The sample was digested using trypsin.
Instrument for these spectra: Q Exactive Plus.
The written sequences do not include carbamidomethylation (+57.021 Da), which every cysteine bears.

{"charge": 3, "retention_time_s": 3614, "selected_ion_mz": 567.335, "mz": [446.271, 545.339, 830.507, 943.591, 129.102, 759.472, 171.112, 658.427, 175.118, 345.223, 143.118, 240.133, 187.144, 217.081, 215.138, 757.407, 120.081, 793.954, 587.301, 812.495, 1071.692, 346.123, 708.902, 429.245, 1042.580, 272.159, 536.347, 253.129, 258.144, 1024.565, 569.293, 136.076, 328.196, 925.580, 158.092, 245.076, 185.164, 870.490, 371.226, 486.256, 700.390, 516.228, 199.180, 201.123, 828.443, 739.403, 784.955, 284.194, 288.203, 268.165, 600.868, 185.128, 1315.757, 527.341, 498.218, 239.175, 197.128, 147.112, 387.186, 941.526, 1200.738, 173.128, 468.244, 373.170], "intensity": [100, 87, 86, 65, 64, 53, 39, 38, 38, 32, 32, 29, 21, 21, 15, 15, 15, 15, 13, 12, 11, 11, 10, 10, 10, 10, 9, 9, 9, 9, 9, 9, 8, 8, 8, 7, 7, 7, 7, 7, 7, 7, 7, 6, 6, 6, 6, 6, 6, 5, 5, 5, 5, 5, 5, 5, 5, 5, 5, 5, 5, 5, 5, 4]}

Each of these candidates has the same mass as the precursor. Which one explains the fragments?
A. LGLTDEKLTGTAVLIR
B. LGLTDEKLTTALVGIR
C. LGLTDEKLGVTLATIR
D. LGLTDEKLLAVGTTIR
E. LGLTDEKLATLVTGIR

E, sequence LGLTDEKLATLVTGIR. Number of matched b and y ions: 15 for A, 16 for B, 15 for C, 15 for D and 22 for E.

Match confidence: secure
What each peak is:
- y4, 446.27
- y5, 545.34
- y8, 830.51
- y9, 943.59
- y7, 759.47
- b2, 171.11
- y6, 658.43
- y1, 175.12
- y3, 345.22
- a2, 143.12
- int(EK-H2O), 240.13
- int(LT-CO), 187.14
- int(TD), 217.08
- int(LT), 215.14
- b7, 757.41
- y15²⁺, 793.95
- y8-H2O, 812.50
- y10, 1071.69
- int(TDE), 346.12
- y13²⁺, 708.90
- y4-NH3, 429.25
- b10, 1042.58
- int(GLT), 272.16
- y10²⁺, 536.35
- int(EK), 258.14
- b10-H2O, 1024.57
- y3-NH3, 328.20
- y9-H2O, 925.58
- y1-NH3, 158.09
- int(DE), 245.08
- b8, 870.49
- int(EKL), 371.23
- int(DEKL), 486.26
- y13-NH3²⁺, 700.39
- int(VT), 201.12
- b7-H2O, 739.40
- y15-H2O²⁺, 784.96
- b3, 284.19
- y2, 288.20
- y11²⁺, 600.87
- int(LA), 185.13
- y12, 1315.76
- y10-H2O²⁺, 527.34
- int(LT-H2O), 197.13
- int(GLTD), 387.19
- b9, 941.53
- y11, 1200.74
- int(VT-CO), 173.13
- int(DEK), 373.17